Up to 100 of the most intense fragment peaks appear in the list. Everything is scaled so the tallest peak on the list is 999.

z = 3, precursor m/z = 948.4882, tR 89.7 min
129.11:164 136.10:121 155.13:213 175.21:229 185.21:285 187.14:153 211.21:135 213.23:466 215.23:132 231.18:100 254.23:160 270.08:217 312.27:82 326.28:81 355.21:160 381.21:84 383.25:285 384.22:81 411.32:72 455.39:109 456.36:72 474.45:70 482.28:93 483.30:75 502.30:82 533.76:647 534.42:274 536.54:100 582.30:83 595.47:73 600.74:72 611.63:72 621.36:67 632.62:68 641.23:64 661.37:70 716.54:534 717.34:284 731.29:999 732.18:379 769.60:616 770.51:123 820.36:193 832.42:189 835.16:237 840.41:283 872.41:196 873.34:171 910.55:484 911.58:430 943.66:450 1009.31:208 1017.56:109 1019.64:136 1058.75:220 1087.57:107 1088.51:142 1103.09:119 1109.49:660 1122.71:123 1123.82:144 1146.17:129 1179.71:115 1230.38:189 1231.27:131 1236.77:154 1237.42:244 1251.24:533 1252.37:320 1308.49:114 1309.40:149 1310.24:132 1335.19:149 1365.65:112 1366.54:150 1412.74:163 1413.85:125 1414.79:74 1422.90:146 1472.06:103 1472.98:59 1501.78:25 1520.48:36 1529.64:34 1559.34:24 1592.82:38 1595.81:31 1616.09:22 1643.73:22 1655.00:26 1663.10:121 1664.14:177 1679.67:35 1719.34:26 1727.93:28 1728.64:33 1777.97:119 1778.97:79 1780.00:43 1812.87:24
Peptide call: VILPDDVRDFIEHLDRPPGSSYFR (90%)
Elemental formula: C129H195N35O38
Calculated mass: 2842.4402 Da
Precursor mass error: +0.9 ppm
Explained intensity: 33%
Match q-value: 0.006
Species: Mus musculus
Labelled peaks:
136.10	imm. Y
175.21	y1
185.21	a2
213.23	b2
326.28	b3
533.76	y9++
716.54	y6 or y12++
731.29	y18+++
769.60	y19+++
832.42	b14++
840.41	y21+++
910.55	y8
1335.19	b23++
1412.74	b12
1413.85	b12 M+1
1663.10	b14
1777.97	b15
1778.97	b15 M+1

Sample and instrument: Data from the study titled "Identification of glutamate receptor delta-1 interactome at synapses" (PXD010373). The specimen is from Mus musculus. Synaptic membranes from P15 brains; IP with anti-GluD1 or rabbit IgG cross-linked to protein G magnetic beads; on-bead trypsin/LysC digestion, C18 StageTip; nanoLC C18 50 cm, 100 min gradient; Orbitrap Fusion, HCD, ion trap MS/MS. Recorded for this sample: strain: Swiss; material: brain synaptic membrane fraction; time: postnatal day 15; extract: immunoprecipitation, on-bead tryptic digest. The proteins had been digested by trypsin. Instrument: Orbitrap Fusion Lumos, HCD. Fragment tolerance: 0.5 m/z.